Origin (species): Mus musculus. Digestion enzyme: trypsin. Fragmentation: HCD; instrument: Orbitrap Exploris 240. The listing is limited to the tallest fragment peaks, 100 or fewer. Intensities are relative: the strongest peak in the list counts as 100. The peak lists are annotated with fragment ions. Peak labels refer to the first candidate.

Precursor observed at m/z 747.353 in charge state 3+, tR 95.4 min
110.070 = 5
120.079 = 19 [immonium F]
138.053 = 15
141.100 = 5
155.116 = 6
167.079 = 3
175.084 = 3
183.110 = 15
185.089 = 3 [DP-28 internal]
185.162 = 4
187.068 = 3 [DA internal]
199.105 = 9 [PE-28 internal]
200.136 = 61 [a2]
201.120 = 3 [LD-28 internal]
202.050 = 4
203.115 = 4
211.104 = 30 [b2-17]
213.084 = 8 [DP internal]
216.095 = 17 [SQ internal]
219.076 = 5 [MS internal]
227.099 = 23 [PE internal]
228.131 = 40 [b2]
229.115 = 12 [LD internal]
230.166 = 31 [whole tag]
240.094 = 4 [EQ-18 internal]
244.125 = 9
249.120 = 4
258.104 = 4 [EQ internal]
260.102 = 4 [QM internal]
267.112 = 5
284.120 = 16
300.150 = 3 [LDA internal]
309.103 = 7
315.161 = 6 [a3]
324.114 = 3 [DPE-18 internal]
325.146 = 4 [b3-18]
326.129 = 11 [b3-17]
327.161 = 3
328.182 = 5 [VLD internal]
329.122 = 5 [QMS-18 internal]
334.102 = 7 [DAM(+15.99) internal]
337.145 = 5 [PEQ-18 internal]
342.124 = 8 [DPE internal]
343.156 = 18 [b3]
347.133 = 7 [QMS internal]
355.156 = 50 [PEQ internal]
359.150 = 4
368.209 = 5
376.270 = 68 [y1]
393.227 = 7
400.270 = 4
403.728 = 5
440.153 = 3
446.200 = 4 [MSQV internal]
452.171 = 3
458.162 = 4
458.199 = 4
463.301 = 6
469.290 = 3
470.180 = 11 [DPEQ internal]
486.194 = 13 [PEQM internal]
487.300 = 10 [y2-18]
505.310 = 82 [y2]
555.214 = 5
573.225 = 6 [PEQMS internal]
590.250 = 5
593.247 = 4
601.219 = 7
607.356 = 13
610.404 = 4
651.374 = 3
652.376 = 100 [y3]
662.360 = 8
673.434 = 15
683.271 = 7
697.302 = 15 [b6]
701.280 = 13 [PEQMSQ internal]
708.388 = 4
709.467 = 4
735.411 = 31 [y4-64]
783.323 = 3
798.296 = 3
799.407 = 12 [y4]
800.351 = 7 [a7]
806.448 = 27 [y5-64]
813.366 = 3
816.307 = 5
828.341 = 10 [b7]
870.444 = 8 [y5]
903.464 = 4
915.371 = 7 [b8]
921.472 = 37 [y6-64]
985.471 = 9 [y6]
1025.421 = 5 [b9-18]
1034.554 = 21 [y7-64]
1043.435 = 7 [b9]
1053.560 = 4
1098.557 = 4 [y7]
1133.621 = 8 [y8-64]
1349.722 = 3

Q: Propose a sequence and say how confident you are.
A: {"NLDPEQMSQVLDAM(+15.99)FEK(+229.16)": "99%"}

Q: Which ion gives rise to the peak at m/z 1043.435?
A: The annotation at m/z 1043.435 is b9, which stands for the first 9 residues (NLDPEQMSQ), charge 1+.

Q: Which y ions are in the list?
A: y1, y2, y3, y4, y5, y6 and y7.

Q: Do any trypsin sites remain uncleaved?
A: It has none.

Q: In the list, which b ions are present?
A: b2, b3, b6, b7, b8 and b9.